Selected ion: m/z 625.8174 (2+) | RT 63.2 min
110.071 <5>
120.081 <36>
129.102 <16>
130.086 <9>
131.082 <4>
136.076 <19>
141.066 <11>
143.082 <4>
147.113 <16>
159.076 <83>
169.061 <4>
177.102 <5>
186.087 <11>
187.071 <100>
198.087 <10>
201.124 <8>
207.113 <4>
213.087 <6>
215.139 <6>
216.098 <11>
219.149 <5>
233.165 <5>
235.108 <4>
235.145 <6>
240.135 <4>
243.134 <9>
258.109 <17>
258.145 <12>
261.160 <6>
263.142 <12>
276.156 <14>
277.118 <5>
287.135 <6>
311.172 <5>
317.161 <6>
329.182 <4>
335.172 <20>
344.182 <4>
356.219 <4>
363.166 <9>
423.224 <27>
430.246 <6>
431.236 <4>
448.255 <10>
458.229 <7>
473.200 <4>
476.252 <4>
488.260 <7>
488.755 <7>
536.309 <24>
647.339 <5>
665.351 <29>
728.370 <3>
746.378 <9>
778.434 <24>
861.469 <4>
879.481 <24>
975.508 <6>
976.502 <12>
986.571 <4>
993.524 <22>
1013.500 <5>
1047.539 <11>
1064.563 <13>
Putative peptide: DAANTLELFEK
Estimated confidence: 99%
Precursor mass error: +1.0 ppm
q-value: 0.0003
Residues the ladder does not order: D1-A2
Annotated peaks:
mz,ion
187.071,b2
159.076,a2
120.081,imm. F
665.351,y5
423.224,y3
778.434,y6
536.309,y4
879.481,y7
993.524,y8
258.109,b3
147.113,y1
129.102,y1-H2O
276.156,y2
1064.563,y9
976.502,y8-NH3
258.145,y2-H2O
186.087,int(AN)
1047.539,y9-NH3
216.098,int(NT)
198.087,int(NT-H2O)
130.086,y1-NH3
243.134,int(LE)
488.755,y8-NH3++
488.260,y8-H2O++
215.139,int(TL)
975.508,y8-H2O
261.160,int(LF)
287.135,int(ANT)
233.165,int(LF-CO)
277.118,int(FE)
647.339,y5-H2O
311.172,int(NTL-H2O)
169.061,b2-H2O
473.200,b5
344.182,int(TLE)
329.182,int(NTL)
431.236,y7-H2O++
356.219,int(LEL)
143.082,int(AA)
861.469,y7-H2O

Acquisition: For digestion, trypsin was used. The measurements used Orbitrap Exploris 480 as the mass spectrometer and HCD for fragmentation.